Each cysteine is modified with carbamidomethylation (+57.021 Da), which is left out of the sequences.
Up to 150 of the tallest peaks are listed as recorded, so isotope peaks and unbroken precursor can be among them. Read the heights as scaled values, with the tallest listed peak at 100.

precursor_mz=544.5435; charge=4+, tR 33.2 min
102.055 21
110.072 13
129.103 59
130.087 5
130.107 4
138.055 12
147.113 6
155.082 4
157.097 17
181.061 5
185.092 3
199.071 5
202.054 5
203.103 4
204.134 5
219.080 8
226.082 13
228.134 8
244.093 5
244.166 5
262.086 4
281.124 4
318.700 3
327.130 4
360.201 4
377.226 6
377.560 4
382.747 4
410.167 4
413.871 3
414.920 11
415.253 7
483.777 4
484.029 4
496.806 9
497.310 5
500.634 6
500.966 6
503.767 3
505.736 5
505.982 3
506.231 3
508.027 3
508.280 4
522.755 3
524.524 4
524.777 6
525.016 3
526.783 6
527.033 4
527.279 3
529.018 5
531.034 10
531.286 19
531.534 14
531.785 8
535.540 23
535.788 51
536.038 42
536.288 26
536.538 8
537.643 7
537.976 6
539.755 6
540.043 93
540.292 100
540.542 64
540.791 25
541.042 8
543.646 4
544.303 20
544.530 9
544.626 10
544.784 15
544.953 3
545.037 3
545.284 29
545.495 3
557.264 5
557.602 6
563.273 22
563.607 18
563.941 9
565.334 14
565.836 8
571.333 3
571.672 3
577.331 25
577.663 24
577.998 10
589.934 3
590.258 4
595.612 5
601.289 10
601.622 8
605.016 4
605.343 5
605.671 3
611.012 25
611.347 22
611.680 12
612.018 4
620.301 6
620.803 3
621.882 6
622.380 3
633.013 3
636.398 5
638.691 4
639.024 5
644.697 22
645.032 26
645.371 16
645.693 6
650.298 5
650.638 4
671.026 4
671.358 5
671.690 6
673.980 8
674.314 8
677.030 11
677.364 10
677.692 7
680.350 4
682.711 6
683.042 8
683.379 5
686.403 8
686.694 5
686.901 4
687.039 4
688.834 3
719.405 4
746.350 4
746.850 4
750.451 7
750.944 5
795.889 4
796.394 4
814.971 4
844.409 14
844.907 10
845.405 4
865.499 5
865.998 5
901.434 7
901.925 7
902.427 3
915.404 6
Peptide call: ENTTTEKEIHVEKHRVPK
Estimated confidence: 99%
Mods: none | Chemical formula: C93H155N29O31 | Monoisotopic mass: 2174.1444 Da | Precursor mass error: +0.2 ppm | Bond coverage: 14 of 17
Fragment assignments:
a1: 102.055
H immonium: 110.072
y1-H2O: 129.103
y1-NH3: 130.087
y1-H2O iso1: 130.107
y1: 147.113
internal TT-H2O: 185.092
internal TT: 203.103
b2-H2O: 226.082
b2: 244.093
y2: 244.166
y5^2: 318.700
b3-H2O: 327.130
y9^3: 377.226
y9^3 iso1: 377.560
y6^2: 382.747
y10^3: 414.920
y10^3 iso1: 415.253
y16^4: 483.777
y16^4 iso1: 484.029
y8^2: 496.806
y8^2 iso1: 497.310
y12^3: 500.634
y12^3 iso1: 500.966
precursor-H2O^4: 540.043
precursor-NH3^4: 540.292
precursor-NH3^4 iso1: 540.542
precursor-NH3^4 iso2: 540.791
precursor-NH3^4 iso3: 541.042
y9^2: 565.334
y9^2 iso1: 565.836
y14^3: 577.331
y14^3 iso1: 577.663
y14^3 iso2: 577.998
y15^3: 611.012
y15^3 iso1: 611.347
y15^3 iso2: 611.680
y15^3 iso3: 612.018
y10^2: 621.882
y10^2 iso1: 622.380
y5: 636.398
y16^3: 644.697
y16^3 iso1: 645.032
y16^3 iso2: 645.371
b17^3: 677.030
b17^3 iso1: 677.364
y17^3: 682.711
y17^3 iso1: 683.042
y17^3 iso2: 683.379
y11^2: 686.403
y11^2 iso1: 686.901
y12^2: 750.451
y13^2: 814.971
y14^2: 865.499
y14^2 iso1: 865.998
b8-H2O: 915.404

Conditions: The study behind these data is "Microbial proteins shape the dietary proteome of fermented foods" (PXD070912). The sample: material: tempeh; extract: SDS lysate, S-Trap tryptic peptides. Digestion protease: trypsin. Acquired on Orbitrap Exploris 480 with HCD.